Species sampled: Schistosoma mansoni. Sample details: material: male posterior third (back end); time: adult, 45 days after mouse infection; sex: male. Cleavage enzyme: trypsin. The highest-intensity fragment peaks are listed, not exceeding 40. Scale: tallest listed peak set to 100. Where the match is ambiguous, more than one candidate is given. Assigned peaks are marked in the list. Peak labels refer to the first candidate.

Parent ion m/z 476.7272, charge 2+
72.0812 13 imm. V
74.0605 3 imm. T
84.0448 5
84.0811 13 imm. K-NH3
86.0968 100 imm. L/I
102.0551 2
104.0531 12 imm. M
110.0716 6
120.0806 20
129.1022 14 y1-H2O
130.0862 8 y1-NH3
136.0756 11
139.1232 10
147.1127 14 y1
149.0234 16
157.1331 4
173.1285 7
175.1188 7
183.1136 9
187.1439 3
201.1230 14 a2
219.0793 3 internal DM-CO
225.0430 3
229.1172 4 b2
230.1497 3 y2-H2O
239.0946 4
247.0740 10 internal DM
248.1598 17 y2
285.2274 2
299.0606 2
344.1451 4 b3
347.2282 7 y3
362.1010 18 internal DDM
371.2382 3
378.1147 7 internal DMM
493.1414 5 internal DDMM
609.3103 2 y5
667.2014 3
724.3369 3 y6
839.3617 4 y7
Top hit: LDDMMVTK (confidence 0.99)
Modifications: none
Molecular formula: C39H69N9O14S2
Calculated monoisotopic mass: 951.4405 Da
Precursor mass error: -0.7 ppm
Intensity explained: 71%
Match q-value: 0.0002
From protein: Sm 20.8 (Sm 20.8, P91804)
Residues: 33-40
Taxon: Schistosoma mansoni